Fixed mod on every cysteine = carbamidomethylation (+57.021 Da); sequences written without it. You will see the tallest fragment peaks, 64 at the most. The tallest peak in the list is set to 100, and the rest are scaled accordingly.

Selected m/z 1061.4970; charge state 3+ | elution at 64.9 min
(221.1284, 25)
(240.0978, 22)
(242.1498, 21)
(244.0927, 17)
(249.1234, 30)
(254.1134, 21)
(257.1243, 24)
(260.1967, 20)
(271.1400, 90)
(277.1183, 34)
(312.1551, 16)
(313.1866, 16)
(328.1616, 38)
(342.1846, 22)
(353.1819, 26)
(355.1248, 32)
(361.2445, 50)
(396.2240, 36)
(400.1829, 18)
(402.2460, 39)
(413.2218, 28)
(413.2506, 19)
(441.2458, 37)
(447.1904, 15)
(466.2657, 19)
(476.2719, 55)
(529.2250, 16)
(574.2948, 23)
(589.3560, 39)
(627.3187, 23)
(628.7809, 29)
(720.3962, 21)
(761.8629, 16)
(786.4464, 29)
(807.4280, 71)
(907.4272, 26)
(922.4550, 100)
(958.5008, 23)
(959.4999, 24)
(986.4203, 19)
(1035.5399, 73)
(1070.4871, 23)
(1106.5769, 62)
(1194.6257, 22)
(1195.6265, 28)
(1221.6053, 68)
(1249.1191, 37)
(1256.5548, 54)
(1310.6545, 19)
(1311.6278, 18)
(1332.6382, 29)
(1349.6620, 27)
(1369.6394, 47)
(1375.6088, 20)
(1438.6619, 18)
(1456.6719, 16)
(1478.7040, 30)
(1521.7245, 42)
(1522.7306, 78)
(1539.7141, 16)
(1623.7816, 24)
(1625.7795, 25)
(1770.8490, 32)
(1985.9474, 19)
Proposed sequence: NGVEEIQHYGELSTFEQDALDSMLDTLK [99%]
Modified residues: none | Elemental formula: C137H212N34O51S | Backbone bonds with an ion: 21 of 27 | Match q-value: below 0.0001 | Source protein: Malate dehydrogenase (mdh, B6EL39) | Residues whose order the peaks leave open: N1-V3, I6-H8, G10-E11, L27-K28
Interpreted peaks:
mz,ion
221.1284,TF-CO internal
242.1498,IQ internal
244.0927,QD internal
249.1234,TF internal
254.1134,b3-NH3
260.1967,y2
271.1400,b3
277.1183,FE internal
361.2445,y3
400.1829,b4
447.1904,LDSM internal
476.2719,y4
529.2250,b5
589.3560,y5
628.7809,b11++
720.3962,y6
807.4280,y7
907.4272,b8
922.4550,y8
1035.5399,y9
1070.4871,b9
1106.5769,y10
1221.6053,y11
1256.5548,b11
1332.6382,y12-NH3
1349.6620,y12
1369.6394,b12
1438.6619,b13-H2O
1456.6719,b13
1478.7040,y13
1539.7141,b14-H2O
1625.7795,y14

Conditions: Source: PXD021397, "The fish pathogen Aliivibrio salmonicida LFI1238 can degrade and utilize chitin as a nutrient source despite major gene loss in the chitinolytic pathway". Source organism: Aliivibrio salmonicida LFI1238. Sample conditions: strain: LFI1238; medium: minimal medium with 1% beta-chitin as sole carbon source; time: mid-exponential phase. Digestion was done with trypsin. Fragmentation was carried out by HCD, with Q Exactive as the instrument.